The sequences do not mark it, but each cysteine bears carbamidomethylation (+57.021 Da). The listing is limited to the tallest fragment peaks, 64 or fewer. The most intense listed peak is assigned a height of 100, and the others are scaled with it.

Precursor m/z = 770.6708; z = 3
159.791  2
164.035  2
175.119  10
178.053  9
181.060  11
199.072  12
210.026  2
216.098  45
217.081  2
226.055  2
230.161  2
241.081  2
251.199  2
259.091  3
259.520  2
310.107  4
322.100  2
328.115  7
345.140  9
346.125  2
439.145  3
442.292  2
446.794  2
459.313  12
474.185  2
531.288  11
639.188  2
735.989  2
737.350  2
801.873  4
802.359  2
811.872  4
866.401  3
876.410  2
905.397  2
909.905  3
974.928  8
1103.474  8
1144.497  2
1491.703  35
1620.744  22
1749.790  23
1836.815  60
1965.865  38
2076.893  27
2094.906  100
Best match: SQEESEEGEEDATSEVDKRR
Confidence: 90%
Lower-ranked matches: -
Mods: none | Calculated monoisotopic mass: 2308.9891 Da | Precursor mass error: +0.6 ppm | Intensity explained: 88% | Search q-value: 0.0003 | Source protein: Secretogranin-1 (CHGB, P05060) | Taxon: Homo sapiens | Precursor neutral mass: 2308.991 Da | Order not fixed by the main ion series: S1-Q2, G8-D11, A12-D17, K18-R19
Interpreted peaks: 175.119 (y1) | 199.072 (b2-NH3) | 216.098 (b2) | 217.081 (int ES) | 230.161 (y3++) | 241.081 (int EE-H2O) | 259.091 (int EE) | 328.115 (b3-NH3) | 345.140 (b3) | 346.125 (int EES) | 442.292 (y3-NH3) | 459.313 (y3) | 474.185 (b4) | 531.288 (y9++) | 737.350 (y13-H2O++) | 801.873 (y14-H2O++) | 802.359 (y14-NH3++) | 909.905 (y16-H2O++) | 974.928 (y17-NH3++) | 1103.474 (y19-NH3++) | 1491.703 (y13) | 1620.744 (y14) | 1749.790 (y15) | 1836.815 (y16) | 1965.865 (y17) | 2076.893 (y18-H2O) | 2094.906 (y18)

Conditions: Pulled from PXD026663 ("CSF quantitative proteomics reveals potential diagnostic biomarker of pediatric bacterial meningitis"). Sample: Homo sapiens. Recorded for this sample: material: cerebrospinal fluid. Digestion was done with trypsin. Data acquired on Q Exactive. Fragment peaks have been charge-reduced to 1+ wherever their charge could be determined.